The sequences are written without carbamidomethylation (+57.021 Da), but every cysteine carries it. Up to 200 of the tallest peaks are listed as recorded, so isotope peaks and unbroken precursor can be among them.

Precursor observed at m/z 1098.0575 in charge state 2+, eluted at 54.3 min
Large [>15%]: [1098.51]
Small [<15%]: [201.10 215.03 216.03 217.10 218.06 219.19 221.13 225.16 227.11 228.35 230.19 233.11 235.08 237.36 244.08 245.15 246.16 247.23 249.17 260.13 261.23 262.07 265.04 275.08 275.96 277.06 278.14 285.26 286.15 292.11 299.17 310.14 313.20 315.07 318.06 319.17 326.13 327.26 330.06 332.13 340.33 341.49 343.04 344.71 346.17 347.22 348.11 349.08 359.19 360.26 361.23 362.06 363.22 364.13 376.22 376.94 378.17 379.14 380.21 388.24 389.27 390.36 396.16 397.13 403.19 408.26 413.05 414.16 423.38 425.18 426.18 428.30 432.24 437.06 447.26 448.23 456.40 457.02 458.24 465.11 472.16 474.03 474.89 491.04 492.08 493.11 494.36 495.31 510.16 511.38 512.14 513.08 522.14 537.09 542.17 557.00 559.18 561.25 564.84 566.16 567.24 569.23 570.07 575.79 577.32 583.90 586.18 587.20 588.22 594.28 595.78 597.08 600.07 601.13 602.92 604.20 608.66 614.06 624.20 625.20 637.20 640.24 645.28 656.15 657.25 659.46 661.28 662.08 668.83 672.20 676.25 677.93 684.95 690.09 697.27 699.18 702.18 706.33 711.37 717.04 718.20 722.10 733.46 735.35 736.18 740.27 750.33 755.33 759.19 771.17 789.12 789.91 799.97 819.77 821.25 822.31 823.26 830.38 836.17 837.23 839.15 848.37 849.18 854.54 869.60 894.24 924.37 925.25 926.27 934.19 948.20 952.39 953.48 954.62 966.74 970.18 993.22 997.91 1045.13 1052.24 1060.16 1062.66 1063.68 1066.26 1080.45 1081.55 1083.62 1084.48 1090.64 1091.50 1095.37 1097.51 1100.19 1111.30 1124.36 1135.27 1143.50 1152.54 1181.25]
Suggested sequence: YLSFLTEEEMLQAAHITAK 0.90
Modifications: none
Chemical formula: C99H155N23O31S
Matched intensity: 6%
Bonds covered: 11 of 18
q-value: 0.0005
Source protein: HTH-type transcriptional repressor MdtR (mdtR, O32181)
Location: 119-137
Species: Bacillus subtilis
Observed mass: 2194.100 Da
Order not fixed by the main ion series: Y1-L2, F4-L5, T6-E9, L11-Q12, A18-K19
Fragment ions: 277.06 -> b2; 319.17 -> y3; 952.39 -> y9; 569.23 -> y5; 432.24 -> y4; 364.13 -> b3; 711.37 -> y7; 1083.62 -> y10; 218.06 -> y2; 249.17 -> a2; 1084.48 -> y10+i; 697.27 -> a6; 640.24 -> y6; 953.48 -> y9+i; 414.16 -> y4-H2O; 624.20 -> b5

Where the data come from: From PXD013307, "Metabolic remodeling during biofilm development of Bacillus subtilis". The sample was sourced from Bacillus subtilis subsp. subtilis NCIB 3610 = ATCC 6051 = DSM 10. The sample: strain: NCIB 3610; material: pellicle biofilm cells; time: 32 h. Digestion: trypsin. Method used for fragmentation: HCD. Fragment tolerance: 0.5 m/z.